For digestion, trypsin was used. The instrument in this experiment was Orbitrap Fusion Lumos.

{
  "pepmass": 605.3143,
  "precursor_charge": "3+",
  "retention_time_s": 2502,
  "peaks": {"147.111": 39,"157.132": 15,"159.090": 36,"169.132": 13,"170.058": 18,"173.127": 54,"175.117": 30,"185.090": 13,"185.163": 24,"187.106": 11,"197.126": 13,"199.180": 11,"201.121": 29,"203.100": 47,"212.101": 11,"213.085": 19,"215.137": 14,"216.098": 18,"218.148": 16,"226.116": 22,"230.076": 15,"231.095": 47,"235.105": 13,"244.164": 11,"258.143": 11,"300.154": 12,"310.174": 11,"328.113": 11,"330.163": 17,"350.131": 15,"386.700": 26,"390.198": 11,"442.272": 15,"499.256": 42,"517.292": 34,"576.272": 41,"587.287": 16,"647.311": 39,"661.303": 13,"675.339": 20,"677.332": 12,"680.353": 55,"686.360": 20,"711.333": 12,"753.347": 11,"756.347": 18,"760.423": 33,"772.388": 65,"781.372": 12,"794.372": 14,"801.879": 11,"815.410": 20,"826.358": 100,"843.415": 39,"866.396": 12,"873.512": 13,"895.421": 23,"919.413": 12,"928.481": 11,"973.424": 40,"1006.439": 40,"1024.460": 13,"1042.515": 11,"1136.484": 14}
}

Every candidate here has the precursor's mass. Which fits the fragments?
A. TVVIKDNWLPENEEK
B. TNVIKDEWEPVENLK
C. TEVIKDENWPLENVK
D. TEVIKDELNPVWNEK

D
The b and y ion matches total 3 for A, 2 for B, 5 for C and 11 for D.

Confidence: almost certain
Annotation: 147.111 = y1; 159.090 = Imm-W; 203.100 = a2; 213.085 = b2-H2O; 231.095 = b2; 258.143 = y2-H2O; 330.163 = b3; 386.700 = y6++; 390.198 = y3; 576.272 = y4; 675.339 = y5; 677.332 = y11-H2O++; 686.360 = b6; 772.388 = y6; 815.410 = b7; 928.481 = b8